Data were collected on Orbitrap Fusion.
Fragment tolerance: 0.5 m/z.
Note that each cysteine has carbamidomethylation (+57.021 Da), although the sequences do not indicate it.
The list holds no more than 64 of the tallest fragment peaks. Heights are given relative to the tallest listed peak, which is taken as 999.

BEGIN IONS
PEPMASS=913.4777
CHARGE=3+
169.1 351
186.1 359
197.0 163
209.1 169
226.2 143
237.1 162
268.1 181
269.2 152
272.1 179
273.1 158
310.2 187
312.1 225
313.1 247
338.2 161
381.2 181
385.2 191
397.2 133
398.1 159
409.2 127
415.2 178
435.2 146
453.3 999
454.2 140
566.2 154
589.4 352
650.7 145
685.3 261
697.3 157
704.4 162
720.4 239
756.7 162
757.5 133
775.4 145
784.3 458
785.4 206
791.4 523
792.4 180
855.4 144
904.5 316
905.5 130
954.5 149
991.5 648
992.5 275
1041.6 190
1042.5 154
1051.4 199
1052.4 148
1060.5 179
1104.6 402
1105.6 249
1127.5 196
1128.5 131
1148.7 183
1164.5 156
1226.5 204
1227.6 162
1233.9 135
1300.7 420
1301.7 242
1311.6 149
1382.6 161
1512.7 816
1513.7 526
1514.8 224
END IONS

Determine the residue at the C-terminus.
K (lysine).

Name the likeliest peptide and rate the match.
ANSGLSMESIHVPDPVISIAMK[+8.0142]PSNK[+8.0142] (prob. 99%)

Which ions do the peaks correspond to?
b2-NH3 169.1, b2 186.1, y2 269.2, b4-H2O 312.1, b4-NH3 313.1, y3-H2O 338.2, a5 415.2, y4-H2O 435.2, y4 453.3, y4 isotope 454.2, y5 589.4, y6 720.4, y7 791.4, y7 isotope 792.4, y8 904.5, y8 isotope 905.5, y9 991.5, y9 isotope 992.5, y10 1104.6, y10 isotope 1105.6, b11 1127.5, b11 isotope 1128.5, y21++ 1148.7, b12 1226.5, b12 isotope 1227.6, y23++ 1233.9, y12 1300.7, y12 isotope 1301.7, y14 1512.7, y14 isotope 1513.7